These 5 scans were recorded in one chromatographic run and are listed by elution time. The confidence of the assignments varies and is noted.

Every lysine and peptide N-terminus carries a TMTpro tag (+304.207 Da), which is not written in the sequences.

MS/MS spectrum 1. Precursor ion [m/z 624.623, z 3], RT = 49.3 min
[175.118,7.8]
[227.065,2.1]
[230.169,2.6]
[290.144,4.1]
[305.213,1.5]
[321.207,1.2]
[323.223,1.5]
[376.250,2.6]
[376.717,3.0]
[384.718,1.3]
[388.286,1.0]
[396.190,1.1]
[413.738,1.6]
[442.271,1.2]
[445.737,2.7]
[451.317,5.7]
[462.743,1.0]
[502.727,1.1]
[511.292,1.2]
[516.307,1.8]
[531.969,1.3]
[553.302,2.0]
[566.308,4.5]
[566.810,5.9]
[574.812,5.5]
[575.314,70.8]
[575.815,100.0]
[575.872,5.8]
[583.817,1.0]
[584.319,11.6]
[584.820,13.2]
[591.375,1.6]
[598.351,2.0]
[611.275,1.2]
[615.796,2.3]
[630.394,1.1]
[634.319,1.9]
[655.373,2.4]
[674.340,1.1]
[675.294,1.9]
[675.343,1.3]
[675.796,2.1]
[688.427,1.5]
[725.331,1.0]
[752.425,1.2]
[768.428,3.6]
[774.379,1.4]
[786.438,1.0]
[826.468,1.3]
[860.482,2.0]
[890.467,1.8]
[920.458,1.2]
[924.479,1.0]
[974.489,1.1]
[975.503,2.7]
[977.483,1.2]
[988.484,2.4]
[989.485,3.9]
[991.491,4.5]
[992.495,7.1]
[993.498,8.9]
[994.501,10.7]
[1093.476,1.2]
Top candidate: HSLSGS[Phospho]S[Phospho]PGM[Oxidation]K
Confidence in the match: 0.35
Other possibilities: HS[Phospho]LSGSS[Phospho]PGM[Oxidation]K (prob. 0.20); HSLS[Phospho]GSS[Phospho]PGM[Oxidation]K (prob. 0.15); HS[Phospho]LSGS[Phospho]SPGM[Oxidation]K (prob. 0.10)
These differ only in where the modification sits.
Explained peaks for the first candidate:
[175.118,7.8] n/a
[227.065,2.1] n/a
[230.169,2.6] n/a
[290.144,4.1] n/a
[305.213,1.5] whole tag
[321.207,1.2] n/a
[323.223,1.5] n/a
[376.250,2.6] n/a
[376.717,3.0] y4^2
[384.718,1.3] b5-H2O^2
[388.286,1.0] n/a
[396.190,1.1] n/a
[413.738,1.6] n/a
[442.271,1.2] b1
[445.737,2.7] n/a
[451.317,5.7] y1
[462.743,1.0] n/a
[502.727,1.1] n/a
[511.292,1.2] b2-H2O
[516.307,1.8] n/a
[531.969,1.3] n/a
[553.302,2.0] n/a
[566.308,4.5] n/a
[566.810,5.9] n/a
[574.812,5.5] n/a
[575.314,70.8] n/a
[575.815,100.0] n/a
[575.872,5.8] n/a
[583.817,1.0] n/a
[584.319,11.6] n/a
[584.820,13.2] n/a
[591.375,1.6] y3-CH4SO
[598.351,2.0] y2
[611.275,1.2] n/a
[615.796,2.3] n/a
[630.394,1.1] n/a
[634.319,1.9] n/a
[655.373,2.4] y3
[674.340,1.1] n/a
[675.294,1.9] n/a
[675.343,1.3] n/a
[675.796,2.1] n/a
[688.427,1.5] y4-CH4SO
[725.331,1.0] n/a
[752.425,1.2] y4
[768.428,3.6] b5-H2O
[774.379,1.4] n/a
[786.438,1.0] b5
[826.468,1.3] n/a
[860.482,2.0] n/a
[890.467,1.8] n/a
[920.458,1.2] n/a
[924.479,1.0] n/a
[974.489,1.1] n/a
[975.503,2.7] n/a
[977.483,1.2] n/a
[988.484,2.4] n/a
[989.485,3.9] n/a
[991.491,4.5] n/a
[992.495,7.1] n/a
[993.498,8.9] n/a
[994.501,10.7] n/a
[1093.476,1.2] n/a

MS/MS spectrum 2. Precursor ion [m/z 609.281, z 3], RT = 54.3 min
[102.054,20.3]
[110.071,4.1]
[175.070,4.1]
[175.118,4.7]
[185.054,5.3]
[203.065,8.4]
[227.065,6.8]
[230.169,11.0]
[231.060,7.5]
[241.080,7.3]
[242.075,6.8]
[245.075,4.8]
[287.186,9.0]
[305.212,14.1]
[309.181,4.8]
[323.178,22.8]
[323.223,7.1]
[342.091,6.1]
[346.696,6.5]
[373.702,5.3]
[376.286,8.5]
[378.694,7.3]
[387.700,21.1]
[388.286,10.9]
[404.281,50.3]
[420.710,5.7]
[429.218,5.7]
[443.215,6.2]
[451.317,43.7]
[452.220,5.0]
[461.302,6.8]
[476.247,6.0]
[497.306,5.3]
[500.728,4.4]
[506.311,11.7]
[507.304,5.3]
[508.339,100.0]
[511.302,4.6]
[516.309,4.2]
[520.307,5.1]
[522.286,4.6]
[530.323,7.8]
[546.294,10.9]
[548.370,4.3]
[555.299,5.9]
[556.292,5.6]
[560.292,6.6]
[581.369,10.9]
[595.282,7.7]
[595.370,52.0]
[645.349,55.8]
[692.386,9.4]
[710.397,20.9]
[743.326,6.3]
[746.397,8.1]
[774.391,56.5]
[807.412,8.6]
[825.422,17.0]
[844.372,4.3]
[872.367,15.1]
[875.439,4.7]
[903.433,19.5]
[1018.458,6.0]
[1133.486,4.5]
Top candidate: VGS[Phospho]DEEDDSGK
Confidence in the match: 0.99
Other possibilities: none
Molecular formula: C59[13C]14H119N14[15N]4O33P | Intensity explained: 68% | Residues whose order the peaks leave open: S3-D4
Explained peaks:
[102.054,20.3] imm(E)
[110.071,4.1] n/a
[175.070,4.1] int DS-CO
[175.118,4.7] n/a
[185.054,5.3] int DS-H2O
[203.065,8.4] int DS
[227.065,6.8] int DE-H2O
[230.169,11.0] n/a
[231.060,7.5] int DD
[241.080,7.3] n/a
[242.075,6.8] n/a
[245.075,4.8] int DE
[287.186,9.0] n/a
[305.212,14.1] whole tag
[309.181,4.8] n/a
[323.178,22.8] n/a
[323.223,7.1] n/a
[342.091,6.1] n/a
[346.696,6.5] y4-H2O^2
[373.702,5.3] n/a
[376.286,8.5] a1
[378.694,7.3] n/a
[387.700,21.1] n/a
[388.286,10.9] n/a
[404.281,50.3] b1
[420.710,5.7] n/a
[429.218,5.7] n/a
[443.215,6.2] n/a
[451.317,43.7] y1
[452.220,5.0] n/a
[461.302,6.8] b2
[476.247,6.0] n/a
[497.306,5.3] n/a
[500.728,4.4] n/a
[506.311,11.7] n/a
[507.304,5.3] n/a
[508.339,100.0] y2
[511.302,4.6] n/a
[516.309,4.2] n/a
[520.307,5.1] n/a
[522.286,4.6] n/a
[530.323,7.8] b3-H3PO4
[546.294,10.9] n/a
[548.370,4.3] n/a
[555.299,5.9] n/a
[556.292,5.6] n/a
[560.292,6.6] n/a
[581.369,10.9] n/a
[595.282,7.7] n/a
[595.370,52.0] y3
[645.349,55.8] b4-H3PO4
[692.386,9.4] y4-H2O
[710.397,20.9] y4
[743.326,6.3] b4
[746.397,8.1] n/a
[774.391,56.5] b5-H3PO4
[807.412,8.6] y5-H2O
[825.422,17.0] y5
[844.372,4.3] a5
[872.367,15.1] b5
[875.439,4.7] n/a
[903.433,19.5] b6-H3PO4
[1018.458,6.0] b7-H3PO4
[1133.486,4.5] b8-H3PO4

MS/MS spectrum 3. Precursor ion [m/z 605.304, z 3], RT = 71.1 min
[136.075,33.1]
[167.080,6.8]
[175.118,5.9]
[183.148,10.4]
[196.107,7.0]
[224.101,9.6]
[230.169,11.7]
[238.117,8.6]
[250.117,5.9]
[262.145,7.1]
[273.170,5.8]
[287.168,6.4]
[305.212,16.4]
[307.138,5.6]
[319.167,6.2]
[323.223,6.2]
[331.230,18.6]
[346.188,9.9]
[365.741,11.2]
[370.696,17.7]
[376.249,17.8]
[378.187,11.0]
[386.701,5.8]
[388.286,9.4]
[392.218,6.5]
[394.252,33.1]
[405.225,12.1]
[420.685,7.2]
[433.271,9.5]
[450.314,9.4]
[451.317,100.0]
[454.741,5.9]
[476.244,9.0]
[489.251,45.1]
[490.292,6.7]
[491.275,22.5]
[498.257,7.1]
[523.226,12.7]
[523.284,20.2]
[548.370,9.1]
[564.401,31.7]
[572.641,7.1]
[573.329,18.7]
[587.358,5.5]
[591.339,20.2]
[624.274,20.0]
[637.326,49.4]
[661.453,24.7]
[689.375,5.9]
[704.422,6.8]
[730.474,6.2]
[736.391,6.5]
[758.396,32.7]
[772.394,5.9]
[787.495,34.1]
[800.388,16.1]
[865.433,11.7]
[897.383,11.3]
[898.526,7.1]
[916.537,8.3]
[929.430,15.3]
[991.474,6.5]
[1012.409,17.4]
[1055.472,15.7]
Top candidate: AM[Oxidation]NYEGS[Phospho]PIK
Confidence in the match: 0.99
Other possibilities: none
Molecular formula: C64[13C]14H127N14[15N]4O26PS | Intensity explained: 53% | Residues whose order the peaks leave open: G6-S7
Explained peaks:
[136.075,33.1] imm(Y)
[167.080,6.8] n/a
[175.118,5.9] n/a
[183.148,10.4] n/a
[196.107,7.0] n/a
[224.101,9.6] n/a
[230.169,11.7] n/a
[238.117,8.6] n/a
[250.117,5.9] n/a
[262.145,7.1] n/a
[273.170,5.8] n/a
[287.168,6.4] n/a
[305.212,16.4] whole tag
[307.138,5.6] n/a
[319.167,6.2] n/a
[323.223,6.2] n/a
[331.230,18.6] y3^2
[346.188,9.9] n/a
[365.741,11.2] y4-H3PO4^2
[370.696,17.7] n/a
[376.249,17.8] b1
[378.187,11.0] n/a
[386.701,5.8] n/a
[388.286,9.4] n/a
[392.218,6.5] n/a
[394.252,33.1] y5-H3PO4^2
[405.225,12.1] n/a
[420.685,7.2] n/a
[433.271,9.5] n/a
[450.314,9.4] n/a
[451.317,100.0] y1
[454.741,5.9] n/a
[476.244,9.0] n/a
[489.251,45.1] n/a
[490.292,6.7] n/a
[491.275,22.5] n/a
[498.257,7.1] n/a
[523.226,12.7] n/a
[523.284,20.2] b2
[548.370,9.1] n/a
[564.401,31.7] y2
[572.641,7.1] prec-H3PO4^3
[573.329,18.7] b3-CH4SO
[587.358,5.5] n/a
[591.339,20.2] n/a
[624.274,20.0] n/a
[637.326,49.4] b3
[661.453,24.7] y3
[689.375,5.9] n/a
[704.422,6.8] n/a
[730.474,6.2] y4-H3PO4
[736.391,6.5] b4-CH4SO
[758.396,32.7] n/a
[772.394,5.9] a4
[787.495,34.1] y5-H3PO4
[800.388,16.1] b4
[865.433,11.7] b5-CH4SO
[897.383,11.3] n/a
[898.526,7.1] n/a
[916.537,8.3] y6-H3PO4
[929.430,15.3] b5
[991.474,6.5] n/a
[1012.409,17.4] n/a
[1055.472,15.7] b7-H3PO4

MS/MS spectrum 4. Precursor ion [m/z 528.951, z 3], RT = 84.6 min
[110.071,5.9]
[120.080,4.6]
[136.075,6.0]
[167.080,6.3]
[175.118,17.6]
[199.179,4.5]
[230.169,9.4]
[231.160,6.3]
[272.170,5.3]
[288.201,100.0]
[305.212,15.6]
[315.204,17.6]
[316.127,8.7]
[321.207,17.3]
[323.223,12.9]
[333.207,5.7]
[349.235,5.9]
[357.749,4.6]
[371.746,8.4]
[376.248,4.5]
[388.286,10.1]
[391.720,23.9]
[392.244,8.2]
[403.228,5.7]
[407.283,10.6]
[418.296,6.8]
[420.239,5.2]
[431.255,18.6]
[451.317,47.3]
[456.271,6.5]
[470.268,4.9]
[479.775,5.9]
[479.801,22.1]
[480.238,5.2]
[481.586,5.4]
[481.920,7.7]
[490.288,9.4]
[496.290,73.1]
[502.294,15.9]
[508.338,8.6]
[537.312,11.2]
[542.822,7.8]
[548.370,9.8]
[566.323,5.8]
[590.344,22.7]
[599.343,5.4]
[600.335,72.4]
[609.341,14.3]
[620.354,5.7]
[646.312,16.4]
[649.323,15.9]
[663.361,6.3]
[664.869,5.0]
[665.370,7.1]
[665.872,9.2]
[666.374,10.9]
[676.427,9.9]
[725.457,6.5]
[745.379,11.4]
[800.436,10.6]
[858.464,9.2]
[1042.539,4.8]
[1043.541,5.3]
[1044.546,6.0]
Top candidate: RVS[Phospho]LVGADDLR
Confidence in the match: 0.98
Other possibilities: none
Molecular formula: C58[13C]7H115N18[15N]2O23P | Intensity explained: 45% | Residues whose order the peaks leave open: V2-S3, G6-D8
Explained peaks:
[110.071,5.9] n/a
[120.080,4.6] n/a
[136.075,6.0] n/a
[167.080,6.3] n/a
[175.118,17.6] y1
[199.179,4.5] n/a
[230.169,9.4] n/a
[231.160,6.3] b1^2
[272.170,5.3] n/a
[288.201,100.0] y2
[305.212,15.6] whole tag
[315.204,17.6] b3-H3PO4^2
[316.127,8.7] n/a
[321.207,17.3] n/a
[323.223,12.9] n/a
[333.207,5.7] n/a
[349.235,5.9] n/a
[357.749,4.6] n/a
[371.746,8.4] b4-H3PO4^2
[376.248,4.5] n/a
[388.286,10.1] n/a
[391.720,23.9] n/a
[392.244,8.2] n/a
[403.228,5.7] y3
[407.283,10.6] n/a
[418.296,6.8] n/a
[420.239,5.2] n/a
[431.255,18.6] n/a
[451.317,47.3] n/a
[456.271,6.5] n/a
[470.268,4.9] b5^2
[479.775,5.9] n/a
[479.801,22.1] n/a
[480.238,5.2] n/a
[481.586,5.4] n/a
[481.920,7.7] n/a
[490.288,9.4] n/a
[496.290,73.1] prec-H3PO4^3
[502.294,15.9] n/a
[508.338,8.6] n/a
[537.312,11.2] n/a
[542.822,7.8] b8-H3PO4^2
[548.370,9.8] n/a
[566.323,5.8] n/a
[590.344,22.7] n/a
[599.343,5.4] n/a
[600.335,72.4] b9-H3PO4^2
[609.341,14.3] n/a
[620.354,5.7] n/a
[646.312,16.4] y6
[649.323,15.9] b9^2
[663.361,6.3] n/a
[664.869,5.0] n/a
[665.370,7.1] n/a
[665.872,9.2] n/a
[666.374,10.9] n/a
[676.427,9.9] n/a
[725.457,6.5] n/a
[745.379,11.4] y7
[800.436,10.6] n/a
[858.464,9.2] y8
[1042.539,4.8] n/a
[1043.541,5.3] n/a
[1044.546,6.0] n/a

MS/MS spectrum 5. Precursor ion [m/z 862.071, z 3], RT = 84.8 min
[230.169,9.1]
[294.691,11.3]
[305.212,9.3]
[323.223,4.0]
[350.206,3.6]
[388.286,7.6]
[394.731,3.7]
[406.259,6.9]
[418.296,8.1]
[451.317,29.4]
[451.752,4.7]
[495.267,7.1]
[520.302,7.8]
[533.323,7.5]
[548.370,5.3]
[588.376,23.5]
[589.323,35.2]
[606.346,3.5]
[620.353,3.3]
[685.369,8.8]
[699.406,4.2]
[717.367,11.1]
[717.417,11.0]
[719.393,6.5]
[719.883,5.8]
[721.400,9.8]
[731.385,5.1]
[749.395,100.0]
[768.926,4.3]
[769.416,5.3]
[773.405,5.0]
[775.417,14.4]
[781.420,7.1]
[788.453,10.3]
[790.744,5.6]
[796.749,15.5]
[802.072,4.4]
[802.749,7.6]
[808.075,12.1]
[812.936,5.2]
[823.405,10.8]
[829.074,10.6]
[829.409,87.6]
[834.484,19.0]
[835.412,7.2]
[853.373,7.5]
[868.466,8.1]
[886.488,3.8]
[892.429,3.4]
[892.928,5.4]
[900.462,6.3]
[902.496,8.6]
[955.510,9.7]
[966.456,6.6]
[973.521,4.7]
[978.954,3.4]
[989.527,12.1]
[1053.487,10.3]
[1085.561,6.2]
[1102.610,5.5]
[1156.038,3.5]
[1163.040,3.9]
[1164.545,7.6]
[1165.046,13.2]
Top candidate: TNS[Phospho]PSIS[Phospho]PSM[Oxidation]LSNAEHK
Confidence in the match: 0.90
Other possibilities: TNS[Phospho]PSISPS[Phospho]M[Oxidation]LSNAEHK (prob. 0.05)
These differ only in where the modification sits.
Molecular formula: C90[13C]14H174N24[15N]4O41P2S | Intensity explained: 48% | Residues whose order the peaks leave open: S3-S7, P8-M10
Explained peaks for the first candidate:
[230.169,9.1] n/a
[294.691,11.3] y2^2
[305.212,9.3] whole tag
[323.223,4.0] n/a
[350.206,3.6] y3-H2O^2
[388.286,7.6] n/a
[394.731,3.7] y4^2
[406.259,6.9] b1
[418.296,8.1] n/a
[451.317,29.4] y1
[451.752,4.7] y5^2
[495.267,7.1] y6^2
[520.302,7.8] b2
[533.323,7.5] n/a
[548.370,5.3] n/a
[588.376,23.5] y2
[589.323,35.2] b3-H3PO4
[606.346,3.5] n/a
[620.353,3.3] n/a
[685.369,8.8] y10-CH4SO^2
[699.406,4.2] y3-H2O
[717.367,11.1] y10^2
[717.417,11.0] y3
[719.393,6.5] n/a
[719.883,5.8] n/a
[721.400,9.8] n/a
[731.385,5.1] n/a
[749.395,100.0] n/a
[768.926,4.3] n/a
[769.416,5.3] n/a
[773.405,5.0] b5-H3PO4
[775.417,14.4] n/a
[781.420,7.1] n/a
[788.453,10.3] y4
[790.744,5.6] n/a
[796.749,15.5] n/a
[802.072,4.4] n/a
[802.749,7.6] n/a
[808.075,12.1] n/a
[812.936,5.2] n/a
[823.405,10.8] n/a
[829.074,10.6] n/a
[829.409,87.6] prec-H3PO4^3
[834.484,19.0] n/a
[835.412,7.2] n/a
[853.373,7.5] b5-H2O
[868.466,8.1] n/a
[886.488,3.8] b6-H3PO4
[892.429,3.4] n/a
[892.928,5.4] n/a
[900.462,6.3] y14-H3PO4^2
[902.496,8.6] y5
[955.510,9.7] n/a
[966.456,6.6] b6-H2O
[973.521,4.7] n/a
[978.954,3.4] n/a
[989.527,12.1] y6
[1053.487,10.3] b7-H3PO4
[1085.561,6.2] n/a
[1102.610,5.5] y7
[1156.038,3.5] n/a
[1163.040,3.9] n/a
[1164.545,7.6] n/a
[1165.046,13.2] n/a

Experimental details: Sample details: fraction: 5. Cleavage enzyme: trypsin. Fragmentation was carried out by HCD.